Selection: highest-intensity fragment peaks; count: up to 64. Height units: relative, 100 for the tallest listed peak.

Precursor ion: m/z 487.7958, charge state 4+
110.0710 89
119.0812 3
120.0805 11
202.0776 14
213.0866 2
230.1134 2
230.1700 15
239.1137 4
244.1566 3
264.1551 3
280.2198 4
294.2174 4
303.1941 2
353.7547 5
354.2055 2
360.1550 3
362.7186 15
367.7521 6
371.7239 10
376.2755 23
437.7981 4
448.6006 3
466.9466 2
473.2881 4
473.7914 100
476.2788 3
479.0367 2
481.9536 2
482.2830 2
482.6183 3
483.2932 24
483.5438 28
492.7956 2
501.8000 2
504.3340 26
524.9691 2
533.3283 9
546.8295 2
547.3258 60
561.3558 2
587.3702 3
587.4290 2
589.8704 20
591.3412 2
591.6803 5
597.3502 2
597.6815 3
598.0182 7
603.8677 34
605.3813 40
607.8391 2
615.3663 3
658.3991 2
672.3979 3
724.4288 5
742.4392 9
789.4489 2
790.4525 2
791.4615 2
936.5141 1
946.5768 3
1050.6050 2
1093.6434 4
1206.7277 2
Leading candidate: [TMT6plex]-K[TMT6plex]FPDFIHTQK[TMT6plex] [high]
Chemical formula: C84[13C]12H149N18[15N]3O21; Observed mass: 1947.154 Da; Order not fixed by the main ion series: P3-D4
Annotation: 376.28 (y1), 504.33 (y2), 605.38 (y3), 303.19 (y3^2), 742.44 (y4), 371.72 (y4^2), 501.80 (y6^2), 607.84 (y8^2), 587.43 (b1), 294.22 (b1^2), 367.75 (b2^2), 946.58 (b4), 473.79 (b4^2), 1093.64 (b5), 547.33 (b5^2), 1206.73 (b6), 603.87 (b6^2), 672.40 (b7^2), 448.60 (b7^3), 482.28 (b8^3), 524.97 (b9^3), 244.16 (y2-NH3^2), 587.37 (y3-H2O), 724.43 (y4-H2O), 362.72 (y4-H2O^2), 492.80 (y6-H2O^2), 483.29 (parent-H2O^4), 483.54 (parent-NH3^4), 213.09 (int PD), 230.11 (int TQ), 239.11 (int HT), 360.16 (int FPD), 110.07 (immonium H), 120.08 (immonium F), 230.17 (cleaved tag), 482.62 (b8^3 13C)

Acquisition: The sample analysed here came from Chryseobacterium sp. P567. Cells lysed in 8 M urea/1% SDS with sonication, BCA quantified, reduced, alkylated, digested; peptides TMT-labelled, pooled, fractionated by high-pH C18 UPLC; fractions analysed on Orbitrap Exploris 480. The digesting enzyme was trypsin. Mass spectrometer Orbitrap Exploris 480, fragmentation HCD.